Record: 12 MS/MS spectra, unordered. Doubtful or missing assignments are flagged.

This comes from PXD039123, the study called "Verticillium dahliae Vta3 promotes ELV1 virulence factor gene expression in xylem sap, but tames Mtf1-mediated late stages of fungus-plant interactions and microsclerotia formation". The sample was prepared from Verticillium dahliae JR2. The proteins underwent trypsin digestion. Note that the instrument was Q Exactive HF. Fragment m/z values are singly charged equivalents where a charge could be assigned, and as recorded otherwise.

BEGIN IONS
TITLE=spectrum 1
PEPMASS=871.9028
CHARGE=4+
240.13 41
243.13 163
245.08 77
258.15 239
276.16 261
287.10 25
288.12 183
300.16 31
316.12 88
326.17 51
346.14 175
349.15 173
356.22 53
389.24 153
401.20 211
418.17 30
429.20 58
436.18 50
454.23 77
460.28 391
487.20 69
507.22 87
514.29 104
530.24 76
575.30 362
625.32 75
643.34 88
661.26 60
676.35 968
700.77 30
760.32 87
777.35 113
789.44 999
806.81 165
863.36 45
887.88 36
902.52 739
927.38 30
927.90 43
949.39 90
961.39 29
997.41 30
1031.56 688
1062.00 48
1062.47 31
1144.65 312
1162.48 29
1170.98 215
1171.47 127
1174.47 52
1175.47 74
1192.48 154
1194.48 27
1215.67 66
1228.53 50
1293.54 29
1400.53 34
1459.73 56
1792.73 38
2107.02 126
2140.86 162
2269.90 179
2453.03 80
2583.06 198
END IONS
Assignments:
276.16	y(2)+
389.24	y(3)+
460.28	y(4)+
575.30	y(5)+
676.35	y(6)+
789.44	y(7)+
902.52	y(8)+
1031.56	y(9)+
1144.65	y(10)+
1215.67	y(11)+
349.15	b(3)+
436.18	b(4)+
507.22	b(5)+
777.35	b(8)+
949.39	b(10)+
1400.53	b(15)+
2140.86	b(22)+
2269.90	b(23)+
2583.06	b(26)+
258.15	y(2)-H2O+
418.17	b(4)-H2O+
661.26	b(7)-NH3+
760.32	b(8)-NH3+
243.13	int. LE
245.08	int. DE
288.12	int. TAD
300.16	int. DAI
316.12	int. ADE
326.17	int. PDI
356.22	int. LEL
401.20	int. ITDA
454.23	int. PDIQ
Putative peptide: YGQSAGNVGDEGGVAPDIQTADEALELITDAIEK, carrying a calcium ion in place of two protons (+37.947 Da) at an undetermined site
Est. probability: 90%
Precursor neutral mass: 3483.582 Da

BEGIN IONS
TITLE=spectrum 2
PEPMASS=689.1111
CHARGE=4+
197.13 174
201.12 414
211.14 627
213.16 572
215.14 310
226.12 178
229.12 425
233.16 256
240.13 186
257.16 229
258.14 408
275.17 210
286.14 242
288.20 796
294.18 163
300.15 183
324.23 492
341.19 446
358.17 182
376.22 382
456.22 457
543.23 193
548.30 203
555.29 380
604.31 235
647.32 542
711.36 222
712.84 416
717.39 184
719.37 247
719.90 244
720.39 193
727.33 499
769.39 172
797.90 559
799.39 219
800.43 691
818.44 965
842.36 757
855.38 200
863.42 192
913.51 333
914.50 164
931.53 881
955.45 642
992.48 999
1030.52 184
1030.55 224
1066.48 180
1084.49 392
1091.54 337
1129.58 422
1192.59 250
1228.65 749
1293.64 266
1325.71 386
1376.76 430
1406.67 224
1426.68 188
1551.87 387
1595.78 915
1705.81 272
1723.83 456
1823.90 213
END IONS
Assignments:
275.17	y(2)+
376.22	y(3)+
548.30	y(5)+
711.36	y(6)+
992.48	y(8)+
1091.54	y(9)+
1192.59	y(10)+
1293.64	y(11)+
647.32	y(11)++
712.84	y(12)++
769.39	y(13)++
797.90	y(14)++
1723.83	y(15)+
213.16	b(2)+
717.39	b(6)+
818.44	b(7)+
931.53	b(8)+
257.16	y(2)-H2O+
258.14	y(2)-NH3+
1406.67	y(12)-H2O+
1705.81	y(15)-H2O+
800.43	b(7)-H2O+
913.51	b(8)-H2O+
914.50	b(8)-NH3+
197.13	int. TI-H2O
201.12	int. TV
215.14	int. TI
229.12	int. VE
286.14	int. VEG
300.15	int. EGL
358.17	int. NDK
Putative peptide: VINDKFTIVEGLMTTVH(cam)SYTATQK
Est. probability: 75%
Precursor neutral mass: 2752.415 Da

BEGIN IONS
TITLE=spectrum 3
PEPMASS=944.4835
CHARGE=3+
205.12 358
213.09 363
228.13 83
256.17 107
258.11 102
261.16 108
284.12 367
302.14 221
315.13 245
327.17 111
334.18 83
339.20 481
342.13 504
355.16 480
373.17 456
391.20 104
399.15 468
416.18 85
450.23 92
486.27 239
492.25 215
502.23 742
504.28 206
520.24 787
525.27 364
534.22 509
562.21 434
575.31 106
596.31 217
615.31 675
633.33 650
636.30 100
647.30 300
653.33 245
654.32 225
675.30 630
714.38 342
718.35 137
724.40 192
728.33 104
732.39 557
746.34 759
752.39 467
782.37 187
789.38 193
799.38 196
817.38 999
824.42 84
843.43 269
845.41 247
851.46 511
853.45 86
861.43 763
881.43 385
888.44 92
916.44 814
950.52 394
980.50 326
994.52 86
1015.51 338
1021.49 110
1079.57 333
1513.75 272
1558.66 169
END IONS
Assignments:
205.12	y(2)+
1021.49	y(10)+
302.14	b(3)+
373.17	b(4)+
520.24	b(5)+
633.33	b(6)+
732.39	b(7)+
861.43	b(8)+
1513.75	b(15)+
213.09	b(2)-H2O+
284.12	b(3)-H2O+
355.16	b(4)-H2O+
502.23	b(5)-H2O+
615.31	b(6)-H2O+
714.38	b(7)-H2O+
843.43	b(8)-H2O+
492.25	a(5)+
228.13	int. AGV
256.17	int. GVV
258.11	int. GEA
315.13	int. QGE
334.18	int. GYL
339.20	int. PIQ
342.13	int. PDE
391.20	int. TAAF
399.15	int. PDEG
562.21	int. PDEGY
596.31	int. PIQGEA
675.30	int. PDEGYL
Putative peptide: ETAAFIVEPIQGEAGVVVPDEGYLAAVS
Est. probability: 90%
PTMs: none
Precursor error: +0.4 ppm
Precursor neutral mass: 2830.429 Da

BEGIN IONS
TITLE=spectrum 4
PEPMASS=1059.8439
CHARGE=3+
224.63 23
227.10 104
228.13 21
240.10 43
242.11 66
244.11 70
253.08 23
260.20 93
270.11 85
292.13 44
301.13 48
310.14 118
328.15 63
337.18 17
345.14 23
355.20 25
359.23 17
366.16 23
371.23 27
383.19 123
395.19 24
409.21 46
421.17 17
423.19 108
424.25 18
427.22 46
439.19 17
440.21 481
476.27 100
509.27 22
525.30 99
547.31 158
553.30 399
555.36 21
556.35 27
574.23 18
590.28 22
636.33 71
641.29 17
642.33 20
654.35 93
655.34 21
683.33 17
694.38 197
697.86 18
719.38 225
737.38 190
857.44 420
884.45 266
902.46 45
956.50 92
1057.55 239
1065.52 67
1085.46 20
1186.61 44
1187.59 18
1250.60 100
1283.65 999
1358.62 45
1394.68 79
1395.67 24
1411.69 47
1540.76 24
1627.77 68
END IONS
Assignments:
260.20	y(2)+
476.27	y(4)+
547.31	y(5)+
694.38	y(6)+
857.44	y(7)+
956.50	y(8)+
1057.55	y(9)+
1186.61	y(10)+
1283.65	y(11)+
642.33	y(11)++
1540.76	y(13)+
1627.77	y(14)+
270.11	b(2)+
383.19	b(3)+
440.21	b(4)+
553.30	b(5)+
654.35	b(6)+
902.46	b(8)+
1065.52	b(9)+
1250.60	b(11)+
371.23	y(3)-H2O+
1394.68	y(12)-NH3+
636.33	b(6)-H2O+
737.38	b(7)-H2O+
884.45	b(8)-H2O+
242.11	a(2)+
355.20	a(3)+
525.30	a(5)+
227.10	int. PE
244.11	int. GW
292.13	int. YQ
301.13	int. WN
310.14	int. PET-H2O
328.15	int. PET
345.14	int. SEQ
427.22	int. PETV
439.19	int. FYQ
590.28	int. PETVY
Putative peptide: (cam)-DPIGITTFYQGWNSEQPETVYFASELK
Est. probability: 75%
Precursor neutral mass: 3176.510 Da

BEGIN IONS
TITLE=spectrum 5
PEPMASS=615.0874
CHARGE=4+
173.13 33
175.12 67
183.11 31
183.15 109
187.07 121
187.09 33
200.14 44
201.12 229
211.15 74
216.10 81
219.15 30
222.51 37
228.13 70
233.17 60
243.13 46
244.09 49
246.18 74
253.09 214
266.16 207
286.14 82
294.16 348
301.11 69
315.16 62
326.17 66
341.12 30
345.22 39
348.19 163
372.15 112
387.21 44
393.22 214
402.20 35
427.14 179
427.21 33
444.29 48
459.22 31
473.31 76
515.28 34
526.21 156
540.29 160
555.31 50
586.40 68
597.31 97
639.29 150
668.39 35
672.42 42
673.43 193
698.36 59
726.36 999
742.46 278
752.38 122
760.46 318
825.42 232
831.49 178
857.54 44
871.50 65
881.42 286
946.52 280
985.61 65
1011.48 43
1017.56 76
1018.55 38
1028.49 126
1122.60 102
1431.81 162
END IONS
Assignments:
175.12	y(1)+
345.22	y(3)+
444.29	y(4)+
742.46	y(8)+
871.50	y(9)+
1122.60	y(12)+
1431.81	y(15)+
341.12	b(3)-H2O+
Putative peptide: GDWPLDTKLPLVGGHEGAGIVVAR
Est. probability: 90%
PTMs: none
Precursor error: +1.2 ppm
Precursor neutral mass: 2456.320 Da

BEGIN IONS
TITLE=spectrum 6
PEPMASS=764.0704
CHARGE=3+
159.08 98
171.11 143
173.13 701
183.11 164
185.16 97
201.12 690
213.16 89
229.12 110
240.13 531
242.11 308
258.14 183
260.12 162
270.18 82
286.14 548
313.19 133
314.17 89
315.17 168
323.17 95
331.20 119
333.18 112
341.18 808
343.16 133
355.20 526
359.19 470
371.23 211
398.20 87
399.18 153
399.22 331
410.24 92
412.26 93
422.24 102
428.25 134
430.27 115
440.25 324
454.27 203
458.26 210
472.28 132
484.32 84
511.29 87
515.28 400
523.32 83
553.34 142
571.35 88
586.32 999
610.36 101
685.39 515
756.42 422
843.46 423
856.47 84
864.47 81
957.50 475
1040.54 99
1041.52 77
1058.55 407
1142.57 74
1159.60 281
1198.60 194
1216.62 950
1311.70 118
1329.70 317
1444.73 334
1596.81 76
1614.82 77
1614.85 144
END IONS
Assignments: no assignments
Putative peptide: none found
Precursor neutral mass: 2289.189 Da

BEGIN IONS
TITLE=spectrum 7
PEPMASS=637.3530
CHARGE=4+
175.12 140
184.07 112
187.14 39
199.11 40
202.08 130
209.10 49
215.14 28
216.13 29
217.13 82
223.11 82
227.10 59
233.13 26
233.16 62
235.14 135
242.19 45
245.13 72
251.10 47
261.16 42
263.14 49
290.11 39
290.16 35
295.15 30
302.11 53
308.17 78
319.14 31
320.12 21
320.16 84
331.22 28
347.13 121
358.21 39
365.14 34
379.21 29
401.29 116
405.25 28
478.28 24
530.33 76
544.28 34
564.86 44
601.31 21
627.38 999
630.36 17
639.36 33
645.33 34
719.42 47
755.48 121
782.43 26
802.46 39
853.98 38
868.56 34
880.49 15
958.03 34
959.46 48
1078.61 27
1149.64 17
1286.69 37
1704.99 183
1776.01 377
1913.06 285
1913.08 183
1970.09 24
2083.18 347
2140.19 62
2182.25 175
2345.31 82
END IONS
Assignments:
175.12	y(1)+
401.29	y(3)+
530.33	y(4)+
627.38	y(5)+
755.48	y(6)+
868.56	y(7)+
564.86	y(9)++
802.46	y(13)++
1704.99	y(14)+
1776.01	y(15)+
1913.08	y(16)+
2083.18	y(18)+
2182.25	y(19)+
2345.31	y(20)+
782.43	y(20)+++
202.08	b(2)+
365.14	b(3)+
184.07	b(2)-H2O+
347.13	b(3)-H2O+
199.11	int. PE-CO
209.10	int. HA
223.11	int. SY-CO
227.10	int. PE
233.16	int. FL-CO
235.14	int. YV-CO
242.19	int. LK
251.10	int. SY
261.16	int. FL
263.14	int. YV
308.17	int. GIH
320.16	int. YVG
379.21	int. GIHA
Putative peptide: (cam)-GSYVGIHATGFRDFLLKPELLR
Est. probability: 70%
Precursor neutral mass: 2545.383 Da

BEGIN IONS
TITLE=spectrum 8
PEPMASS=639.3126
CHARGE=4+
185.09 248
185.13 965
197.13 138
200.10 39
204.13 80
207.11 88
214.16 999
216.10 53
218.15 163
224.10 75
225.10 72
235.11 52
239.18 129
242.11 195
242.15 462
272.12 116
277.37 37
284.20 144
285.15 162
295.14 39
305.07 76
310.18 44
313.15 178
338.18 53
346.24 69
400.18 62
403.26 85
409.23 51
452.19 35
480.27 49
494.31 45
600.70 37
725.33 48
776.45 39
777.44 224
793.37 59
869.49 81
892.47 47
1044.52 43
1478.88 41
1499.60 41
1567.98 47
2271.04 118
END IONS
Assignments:
218.15	y(2)+
403.26	y(3)+
480.27	y(8)++
793.37	y(13)++
725.33	y(20)+++
2271.04	y(21)+
185.13	b(2)+
284.20	b(3)+
216.10	int. SGA
224.10	int. PSG-H2O
242.11	int. PSG
313.15	int. PSGA
400.18	int. PSGAS
452.19	int. GQHE
Putative peptide: AIVPSGASTGQHEAC(cam)ELRDGDK(cam)AK
Est. probability: 20%
Not ruled out: AIVPSGASTGQH(cam)EAC(cam)ELRDGDKAK 10%
Precursor neutral mass: 2553.221 Da

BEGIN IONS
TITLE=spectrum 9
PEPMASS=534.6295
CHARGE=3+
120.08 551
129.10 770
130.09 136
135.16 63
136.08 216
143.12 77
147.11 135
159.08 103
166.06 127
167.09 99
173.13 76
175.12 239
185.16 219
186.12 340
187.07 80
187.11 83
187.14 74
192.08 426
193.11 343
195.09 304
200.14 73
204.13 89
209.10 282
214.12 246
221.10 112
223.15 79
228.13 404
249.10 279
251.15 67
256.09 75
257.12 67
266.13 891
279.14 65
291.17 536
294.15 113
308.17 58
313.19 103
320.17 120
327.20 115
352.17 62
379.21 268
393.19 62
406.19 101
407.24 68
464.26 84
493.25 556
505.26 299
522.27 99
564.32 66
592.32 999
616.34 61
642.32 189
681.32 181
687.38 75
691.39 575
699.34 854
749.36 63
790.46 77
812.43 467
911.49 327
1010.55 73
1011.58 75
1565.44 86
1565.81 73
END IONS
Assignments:
147.11	y(1)+
204.13	y(2)+
291.17	y(3)+
406.19	y(4)+
505.26	y(5)+
642.32	y(6)+
699.34	y(7)+
812.43	y(8)+
911.49	y(9)+
266.13	b(2)+
379.21	b(3)+
493.25	b(4)+
592.32	b(5)+
691.39	b(6)+
790.46	b(7)+
129.10	y(1)-H2O+
130.09	y(1)-NH3+
186.12	y(2)-H2O+
187.11	y(2)-NH3+
195.09	y(4)-NH3++
200.14	int. IN-CO
214.12	int. NV
223.15	int. HI-CO
228.13	int. IN
251.15	int. HI
308.17	int. IGH
313.19	int. NVV
327.20	int. INV
407.24	int. VIGH
464.26	int. HINV
Putative peptide: (cam)-AHINVVVIGHVDSGK
Est. probability: 65%
Not ruled out: AH(cam)INVVVIGHVDSGK 10%
Precursor neutral mass: 1600.867 Da

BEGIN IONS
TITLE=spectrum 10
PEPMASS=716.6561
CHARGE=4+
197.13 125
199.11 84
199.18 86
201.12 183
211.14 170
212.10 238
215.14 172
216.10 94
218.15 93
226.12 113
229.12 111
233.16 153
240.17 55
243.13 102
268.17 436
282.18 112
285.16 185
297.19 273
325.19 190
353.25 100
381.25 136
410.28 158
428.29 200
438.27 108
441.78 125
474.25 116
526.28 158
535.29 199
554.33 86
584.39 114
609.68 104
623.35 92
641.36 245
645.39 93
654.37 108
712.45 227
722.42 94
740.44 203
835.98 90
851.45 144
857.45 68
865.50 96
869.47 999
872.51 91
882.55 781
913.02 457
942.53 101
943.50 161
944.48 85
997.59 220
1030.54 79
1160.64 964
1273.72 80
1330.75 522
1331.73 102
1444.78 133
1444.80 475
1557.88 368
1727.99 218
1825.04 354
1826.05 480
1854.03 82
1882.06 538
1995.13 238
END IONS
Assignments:
218.15	y(2)+
428.29	y(4)+
584.39	y(5)+
712.45	y(6)+
882.55	y(8)+
441.78	y(8)++
997.59	y(9)+
1160.64	y(10)+
1273.72	y(11)+
1330.75	y(12)+
1444.80	y(13)+
1557.88	y(14)+
835.98	y(15)++
1727.99	y(16)+
1825.04	y(17)+
913.02	y(17)++
1882.06	y(18)+
1995.13	y(19)+
216.10	b(2)+
554.33	b(5)+
641.36	b(6)+
740.44	b(7)+
869.47	b(8)+
201.12	y(2)-NH3+
410.28	y(4)-H2O+
623.35	b(6)-H2O+
722.42	b(7)-H2O+
851.45	b(8)-H2O+
211.14	int. PL
212.10	int. GPG
215.14	int. EL-CO
229.12	int. VE
243.13	int. EL
268.17	int. LGP
282.18	int. PLA
285.16	int. LNG
325.19	int. LGPG
381.25	int. PGLL
526.28	int. PLSVE
1826.05	y(17)+ isotope
Putative peptide: (cam)-TGKPLSVELGPGLLNGIYDGIQRPLAK
Est. probability: 70%
Precursor neutral mass: 2862.595 Da

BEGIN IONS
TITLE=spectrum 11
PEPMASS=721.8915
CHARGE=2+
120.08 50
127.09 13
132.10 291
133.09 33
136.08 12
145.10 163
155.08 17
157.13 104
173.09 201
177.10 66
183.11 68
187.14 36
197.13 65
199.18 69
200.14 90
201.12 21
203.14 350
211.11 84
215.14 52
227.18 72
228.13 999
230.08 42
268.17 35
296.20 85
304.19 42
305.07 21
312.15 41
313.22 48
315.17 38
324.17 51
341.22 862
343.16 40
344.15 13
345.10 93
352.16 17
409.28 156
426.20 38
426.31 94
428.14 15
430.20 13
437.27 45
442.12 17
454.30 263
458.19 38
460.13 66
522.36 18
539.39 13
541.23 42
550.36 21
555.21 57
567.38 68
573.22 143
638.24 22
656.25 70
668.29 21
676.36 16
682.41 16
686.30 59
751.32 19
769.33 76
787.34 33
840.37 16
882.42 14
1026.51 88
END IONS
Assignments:
132.10	y(1)+
203.14	y(2)+
304.19	y(3)+
228.13	b(2)+
341.22	b(3)+
454.30	b(4)+
567.38	b(5)+
682.41	b(6)+
1026.51	b(10)+
211.11	b(2)-NH3+
437.27	b(4)-NH3+
550.36	b(5)-NH3+
200.14	a(2)+
313.22	a(3)+
426.31	a(4)+
539.39	a(5)+
145.10	int. TA-CO
155.08	int. TA-H2O
173.09	int. TA
187.14	int. LT-CO
197.13	int. LT-H2O
199.18	int. LI-CO
215.14	int. LT
227.18	int. LI
230.08	int. DGG
343.16	int. GGDL
344.15	int. LDD
345.10	int. DDGG
Putative peptide: LNLILDDGGDLTAL
Est. probability: 99%
PTMs: none
Precursor error: +1.4 ppm
Precursor neutral mass: 1441.768 Da

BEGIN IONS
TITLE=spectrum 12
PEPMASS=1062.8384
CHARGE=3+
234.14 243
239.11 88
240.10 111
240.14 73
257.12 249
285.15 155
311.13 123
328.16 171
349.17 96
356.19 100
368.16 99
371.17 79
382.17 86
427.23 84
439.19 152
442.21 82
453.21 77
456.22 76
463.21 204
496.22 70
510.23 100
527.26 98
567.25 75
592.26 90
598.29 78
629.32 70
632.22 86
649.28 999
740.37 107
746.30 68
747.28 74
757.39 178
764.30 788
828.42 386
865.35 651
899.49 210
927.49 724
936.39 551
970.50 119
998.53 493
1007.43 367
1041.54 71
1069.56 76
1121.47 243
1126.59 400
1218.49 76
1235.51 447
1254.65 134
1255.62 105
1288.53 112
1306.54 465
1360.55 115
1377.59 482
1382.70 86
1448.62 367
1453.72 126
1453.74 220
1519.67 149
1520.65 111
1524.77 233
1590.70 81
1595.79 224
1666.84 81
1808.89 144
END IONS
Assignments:
234.14	y(2)+
349.17	y(3)+
463.21	y(4)+
592.26	y(5)+
649.28	y(6)+
764.30	y(7)+
865.35	y(8)+
936.39	y(9)+
1007.43	y(10)+
1121.47	y(11)+
1235.51	y(12)+
1306.54	y(13)+
1377.59	y(14)+
1448.62	y(15)+
1519.67	y(16)+
1590.70	y(17)+
629.32	b(5)+
757.39	b(7)+
828.42	b(8)+
927.49	b(9)+
998.53	b(10)+
1126.59	b(11)+
1254.65	b(12)+
1382.70	b(13)+
1453.74	b(14)+
1524.77	b(15)+
1595.79	b(16)+
1666.84	b(17)+
746.30	y(7)-H2O+
747.28	y(7)-NH3+
1218.49	y(12)-NH3+
1288.53	y(13)-H2O+
1360.55	y(14)-NH3+
257.12	int. QQ
285.15	int. AAAA
328.16	int. AQQ
371.17	int. AANN
427.23	int. VAQQ
456.22	int. AQQQ
Putative peptide: IERETGAAVAQQQAAAAAAAANNAATN(deam)GENDSK via the M+1 peak
Est. probability: 90%
PTMs: deamidation on N27
Precursor neutral mass: 3185.493 Da (M+1 peak)